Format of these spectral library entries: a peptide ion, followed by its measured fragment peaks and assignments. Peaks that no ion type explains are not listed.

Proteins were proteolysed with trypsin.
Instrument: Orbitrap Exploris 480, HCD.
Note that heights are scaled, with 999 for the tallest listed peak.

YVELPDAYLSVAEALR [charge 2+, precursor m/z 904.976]
136.076	258	imm(Y)
143.118	21	int VA-28
171.113	12	int VA
175.119	56	y1
183.149	13	int LP-28
185.092	13	int PD-28
201.123	14	int LS
211.144	11	int LP
213.087	57	int PD
215.139	46	int EL-28
229.119	48	int VE
235.144	467	a2
243.134	28	int EL
263.139	418	b2
277.155	13	int YL
284.124	67	int PDA
288.203	11	y2
326.171	13	int LPD
342.202	27	int VEL
359.240	39	y3
364.187	23	a3
374.171	11	b3-18
392.181	445	b3
447.188	43	int PDAY
477.271	26	a4
488.283	18	y4
505.266	31	b4
559.320	58	y5
560.271	31	int PDAYL
647.303	13	int PDAYLS
652.846	43	y12^2
658.389	39	y6
709.389	14	y13^2
745.420	155	y7
858.504	136	y8
1021.568	123	y9
1092.605	171	y10
1207.632	77	y11
1286.675	19	y12-18
1287.668	22	y12-17
1304.683	999	y12
1417.769	65	y13
1528.801	11	y14-18
1546.811	68	y14
Confidence: 99%

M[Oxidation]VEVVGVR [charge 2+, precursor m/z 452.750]
112.087	116	imm(R-17)
158.092	137	y1-17
175.119	725	y1
183.111	100	b2-64
219.116	732	a2
247.111	147	b2
331.209	231	y3
376.154	162	b3
420.751	132	parent-64^2
430.277	354	y4
529.345	455	y5
640.378	117	y6-18
658.388	999	y6
757.458	150	y7
Confidence: 99%